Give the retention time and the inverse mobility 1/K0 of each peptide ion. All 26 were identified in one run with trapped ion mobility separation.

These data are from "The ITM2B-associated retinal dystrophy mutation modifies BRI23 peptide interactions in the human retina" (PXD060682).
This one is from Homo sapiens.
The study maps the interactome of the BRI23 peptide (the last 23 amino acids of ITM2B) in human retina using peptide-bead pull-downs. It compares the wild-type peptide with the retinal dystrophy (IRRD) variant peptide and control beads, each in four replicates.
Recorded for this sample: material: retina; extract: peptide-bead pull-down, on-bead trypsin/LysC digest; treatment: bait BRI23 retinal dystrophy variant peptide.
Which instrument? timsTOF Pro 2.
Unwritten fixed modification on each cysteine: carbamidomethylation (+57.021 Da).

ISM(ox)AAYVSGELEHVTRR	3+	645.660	35.2	0.931
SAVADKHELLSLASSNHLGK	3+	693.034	23.6	0.999
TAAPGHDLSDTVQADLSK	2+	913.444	22.9	1.133
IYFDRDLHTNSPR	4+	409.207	16.8	0.757
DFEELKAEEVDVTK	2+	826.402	25.8	1.099
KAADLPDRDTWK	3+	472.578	12.5	0.795
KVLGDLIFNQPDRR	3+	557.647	26.0	0.863
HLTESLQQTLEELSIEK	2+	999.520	39.0	1.205
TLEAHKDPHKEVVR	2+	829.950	5.3	1.097
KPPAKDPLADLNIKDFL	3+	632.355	40.1	0.840
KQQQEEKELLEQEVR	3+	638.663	15.6	0.913
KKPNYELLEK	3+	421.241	12.1	0.795
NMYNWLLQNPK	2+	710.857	36.0	1.011
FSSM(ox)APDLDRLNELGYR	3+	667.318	33.5	0.872
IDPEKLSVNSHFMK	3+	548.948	22.6	0.876
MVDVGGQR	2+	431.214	9.0	0.767
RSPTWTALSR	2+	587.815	16.9	0.901
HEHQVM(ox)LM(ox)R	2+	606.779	6.1	0.905
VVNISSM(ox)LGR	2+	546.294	31.5	0.868
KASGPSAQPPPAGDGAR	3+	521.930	6.8	0.775
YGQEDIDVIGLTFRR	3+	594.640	34.9	0.903
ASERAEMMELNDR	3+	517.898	15.4	0.797
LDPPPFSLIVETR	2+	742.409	40.6	1.030
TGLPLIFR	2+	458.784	36.4	0.811
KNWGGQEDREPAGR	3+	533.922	6.7	0.802
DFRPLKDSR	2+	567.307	10.3	0.908